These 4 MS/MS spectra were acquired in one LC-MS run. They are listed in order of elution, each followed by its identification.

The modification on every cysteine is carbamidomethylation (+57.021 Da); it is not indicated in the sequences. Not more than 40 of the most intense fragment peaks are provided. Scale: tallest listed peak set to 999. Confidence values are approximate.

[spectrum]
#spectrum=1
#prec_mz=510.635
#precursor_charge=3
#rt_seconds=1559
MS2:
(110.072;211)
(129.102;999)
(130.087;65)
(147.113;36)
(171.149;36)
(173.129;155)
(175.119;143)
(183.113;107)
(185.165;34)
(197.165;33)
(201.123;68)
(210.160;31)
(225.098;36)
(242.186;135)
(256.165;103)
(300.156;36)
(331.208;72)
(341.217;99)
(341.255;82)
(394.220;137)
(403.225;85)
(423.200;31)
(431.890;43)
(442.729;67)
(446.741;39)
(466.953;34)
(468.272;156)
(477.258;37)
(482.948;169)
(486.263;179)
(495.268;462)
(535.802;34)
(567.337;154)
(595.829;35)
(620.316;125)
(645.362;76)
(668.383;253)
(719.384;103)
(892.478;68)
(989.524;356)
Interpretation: LKVTVPSHTVHGVR (firm, 99%)
Annotated peaks: 495.268 is y(9)++ | 989.524 is y(9) | 668.383 is y(6) | 110.072 is Imm-H | 486.263 is y(9)-H2O++ | 468.272 is y(4) | 173.129 is int. VT-CO | 567.337 is y(5) | 175.119 is y(1) | 394.220 is y(7)-H2O++ | 242.186 is b(2) | 183.113 is int. VT-H2O | 403.225 is y(7)++ | 341.255 is b(3) | 331.208 is y(3) | 892.478 is y(8) | 201.123 is int. VT | 446.741 is y(8)++ | 225.098 is int. SH | 535.802 is y(10)-H2O++ | 423.200 is int. PSHT

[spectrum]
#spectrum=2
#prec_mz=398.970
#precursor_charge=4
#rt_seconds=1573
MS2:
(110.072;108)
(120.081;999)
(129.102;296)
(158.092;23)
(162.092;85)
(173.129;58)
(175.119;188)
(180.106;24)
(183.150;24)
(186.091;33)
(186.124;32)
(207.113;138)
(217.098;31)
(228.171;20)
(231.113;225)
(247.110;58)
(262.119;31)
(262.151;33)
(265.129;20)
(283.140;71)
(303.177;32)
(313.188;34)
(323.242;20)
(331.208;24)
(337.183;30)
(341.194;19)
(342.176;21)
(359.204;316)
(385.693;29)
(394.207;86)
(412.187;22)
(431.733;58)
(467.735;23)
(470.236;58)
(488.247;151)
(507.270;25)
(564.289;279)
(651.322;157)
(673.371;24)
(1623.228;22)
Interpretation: [+42.0106]-LVKEFFNGKEPSR (good, 90%)
Annotated peaks: 120.081 is Imm-F | 359.204 is y(3) | 175.119 is y(1) | 488.247 is y(4) | 394.207 is y(7)++ | 470.236 is y(4)-H2O | 262.151 is y(2) | 186.124 is int. GK | 262.119 is int. FN | 337.183 is y(6)++ | 385.693 is y(7)-NH3++ | 180.106 is y(3)++ | 158.092 is y(1)-NH3 | 342.176 is y(3)-NH3 | 228.171 is int. VK | 341.194 is y(3)-H2O

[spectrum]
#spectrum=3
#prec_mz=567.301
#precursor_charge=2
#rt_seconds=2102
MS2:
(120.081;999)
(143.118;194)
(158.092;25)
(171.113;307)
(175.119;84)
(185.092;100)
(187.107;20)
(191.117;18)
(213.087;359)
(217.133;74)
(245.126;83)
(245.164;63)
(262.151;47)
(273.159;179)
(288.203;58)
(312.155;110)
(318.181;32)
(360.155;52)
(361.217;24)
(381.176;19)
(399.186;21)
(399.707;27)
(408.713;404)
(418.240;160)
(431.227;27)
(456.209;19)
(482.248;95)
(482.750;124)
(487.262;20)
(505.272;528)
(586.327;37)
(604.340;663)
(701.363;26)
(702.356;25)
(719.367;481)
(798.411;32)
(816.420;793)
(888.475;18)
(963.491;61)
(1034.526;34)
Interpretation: VAFPDVSGVSR (firm, 99%)
Annotated peaks: 120.081 is Imm-F | 816.420 is y(8) | 604.340 is y(6) | 505.272 is y(5) | 719.367 is y(7) | 408.713 is y(8)++ | 213.087 is int. PD | 171.113 is b(2) | 143.118 is a(2) | 418.240 is y(4) | 312.155 is int. PDV | 185.092 is int. PD-CO | 482.248 is y(9)++ | 175.119 is y(1) | 245.126 is y(2)-NH3 | 963.491 is y(9) | 360.155 is int. FPD | 262.151 is y(2) | 586.327 is y(6)-H2O | 1034.526 is y(10) | 318.181 is b(3) | 798.411 is y(8)-H2O | 399.707 is y(8)-H2O++ | 701.363 is y(7)-H2O | 158.092 is y(1)-NH3 | 361.217 is y(3) | 399.186 is int. PDVS | 487.262 is y(5)-H2O | 187.107 is int. VS | 456.209 is int. PDVSG

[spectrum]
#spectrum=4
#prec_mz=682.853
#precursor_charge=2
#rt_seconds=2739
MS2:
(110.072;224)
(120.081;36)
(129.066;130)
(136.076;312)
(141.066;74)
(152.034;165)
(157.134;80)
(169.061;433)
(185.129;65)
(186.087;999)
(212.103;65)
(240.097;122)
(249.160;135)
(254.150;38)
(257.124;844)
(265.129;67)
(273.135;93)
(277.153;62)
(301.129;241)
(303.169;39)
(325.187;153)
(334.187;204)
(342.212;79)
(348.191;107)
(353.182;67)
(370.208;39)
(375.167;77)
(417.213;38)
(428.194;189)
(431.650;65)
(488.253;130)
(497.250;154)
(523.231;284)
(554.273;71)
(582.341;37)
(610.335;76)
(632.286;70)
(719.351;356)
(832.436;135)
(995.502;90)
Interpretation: GQALYLPVHYGF (firm, 99%)
Annotated peaks: 186.087 is b(2) | 257.124 is b(3) | 169.061 is b(2)-NH3 | 719.351 is y(6) | 136.076 is Imm-Y | 523.231 is y(4) | 301.129 is int. HY | 110.072 is Imm-H | 334.187 is int. PVH | 497.250 is int. PVHY | 832.436 is y(7) | 249.160 is int. LY-CO | 240.097 is b(3)-NH3 | 348.191 is int. ALY | 273.135 is int. HY-CO | 995.502 is y(8) | 157.134 is int. AL-CO | 342.212 is a(4) | 554.273 is int. PVHYG | 353.182 is b(4)-NH3 | 185.129 is int. AL | 277.153 is int. LY | 370.208 is b(4) | 120.081 is Imm-F

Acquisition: Sample from Homo sapiens. Fragmentation used: HCD.